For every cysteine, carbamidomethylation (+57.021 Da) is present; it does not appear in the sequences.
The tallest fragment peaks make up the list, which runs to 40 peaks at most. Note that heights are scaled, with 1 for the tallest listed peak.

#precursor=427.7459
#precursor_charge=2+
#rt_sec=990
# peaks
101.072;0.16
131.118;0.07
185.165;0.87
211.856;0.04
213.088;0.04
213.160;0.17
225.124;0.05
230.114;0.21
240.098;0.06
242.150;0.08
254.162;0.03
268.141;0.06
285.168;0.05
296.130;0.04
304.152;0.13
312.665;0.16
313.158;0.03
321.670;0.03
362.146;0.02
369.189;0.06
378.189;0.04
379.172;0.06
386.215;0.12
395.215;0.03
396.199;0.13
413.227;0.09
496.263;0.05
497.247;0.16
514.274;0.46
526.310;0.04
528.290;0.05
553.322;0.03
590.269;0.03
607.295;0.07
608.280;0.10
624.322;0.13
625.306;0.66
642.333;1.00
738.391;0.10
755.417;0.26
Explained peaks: 642.333 y5; 185.165 a2; 625.306 y5-NH3; 514.274 y4; 755.417 y6; 230.114 y2; 213.160 b2; 497.247 y4-NH3; 101.072 imm Q; 386.215 y3; 738.391 y6-NH3; 413.227 int QQR; 242.150 int LQ; 369.189 y3-NH3; 285.168 int QR; 496.263 y4-H2O; 213.088 y2-NH3; 526.310 int LQQR; 254.162 int RP; 313.158 y5-NH3++; 321.670 y5++
Peptide: VLQQRPN
Confidence in the match: firm
Theoretical neutral mass: 853.4770 Da | Precursor mass error: +0.3 ppm | Intensity explained: 78% | Backbone bonds with an ion: 5 of 6 | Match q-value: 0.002 | Precursor neutral mass: 853.477 Da | Specificity: one end was not made by the enzyme | Order not shown by the fragments: P6-N7

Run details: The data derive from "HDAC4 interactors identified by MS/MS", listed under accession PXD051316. In terms of species, the sample is from Homo sapiens. The study investigates how HDAC4 forms a complex with HDAC1/HDAC2 to deacetylate H2BK120 and support homologous recombination DNA repair, and how HDAC4 degradation contributes to senescence. For interactor discovery, GFP-tagged HDAC4 was pulled down from leiomyosarcoma cell lysates with GFP-Trap beads (V5-Trap beads as control) and the co-purified proteins were identified by LC-MS/MS. Sample details: strain: SK-LMS-1; material: cell lysate; genotype: HDAC4-GFP expression; treatment: HDAC4-GFP pull-down (GFP-Trap beads); extract: immunoprecipitate, in-gel trypsin digest; method: nano LC-MS/MS, Top20 data-dependent acquisition. The proteins underwent trypsin digestion. Fragment ions were generated by HCD.